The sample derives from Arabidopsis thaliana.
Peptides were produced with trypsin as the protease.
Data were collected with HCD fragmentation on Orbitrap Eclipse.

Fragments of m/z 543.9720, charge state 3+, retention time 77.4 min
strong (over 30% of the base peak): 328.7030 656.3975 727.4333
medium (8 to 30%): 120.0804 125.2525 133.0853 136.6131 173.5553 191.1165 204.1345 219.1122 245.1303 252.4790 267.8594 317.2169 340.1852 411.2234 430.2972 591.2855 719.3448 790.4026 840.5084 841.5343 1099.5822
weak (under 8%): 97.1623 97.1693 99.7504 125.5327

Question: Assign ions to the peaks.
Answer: 204.1345 [y2]; 317.2169 [y3]; 430.2972 [y4]; 656.3975 [y6]; 328.7030 [y6++]; 727.4333 [y7]; 840.5084 [y8]; 219.1122 [b2]; 591.2855 [b6]; 719.3448 [b8]; 790.4026 [b9]; 191.1165 [a2]; 245.1303 [ML internal]; 340.1852 [PEI internal]; 411.2234 [IAPE internal]; 120.0804 [F immonium]

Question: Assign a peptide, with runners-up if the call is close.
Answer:
  FAMLGAAGAIAPEILGK - very high, 99%

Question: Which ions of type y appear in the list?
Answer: y2, y3, y4, y6, y7 and y8.